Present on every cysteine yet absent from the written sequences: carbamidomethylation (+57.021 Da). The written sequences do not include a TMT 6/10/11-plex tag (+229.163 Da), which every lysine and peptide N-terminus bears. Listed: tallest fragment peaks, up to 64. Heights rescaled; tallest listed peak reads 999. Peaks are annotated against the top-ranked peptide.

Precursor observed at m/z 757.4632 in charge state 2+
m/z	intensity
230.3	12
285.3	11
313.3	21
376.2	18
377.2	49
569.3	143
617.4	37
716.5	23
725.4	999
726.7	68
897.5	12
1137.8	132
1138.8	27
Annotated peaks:
376.2  y1 +K
617.4  y4 +GAL
716.5  y5 +V
1137.8  y9
569.3  y9^2
377.2  b1 +M[+15.9949]
897.5  b6
Possible identities:
1) M[+15.9949]PPQVVGALK [90%]
Modifications: oxidation on M1
Molecular formula: C63[13C]8H122N14[15N]2O17S
Theoretical neutral mass: 1512.9104 Da
Mass error: +1.0 ppm
Backbone bonds with an ion: 4 of 9
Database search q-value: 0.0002
Taxon: Paratrimastix pyriformis
Neutral mass: 1512.912 Da
Order not fixed by the main ion series: P2-V5, G7-L9

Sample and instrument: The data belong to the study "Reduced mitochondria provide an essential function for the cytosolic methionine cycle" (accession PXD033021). The biological material was derived from Paratrimastix pyriformis. The digesting enzyme was trypsin. Fragmentation by CID; spectra measured on Orbitrap Fusion. Expect fragment mass errors of up to 0.5 m/z.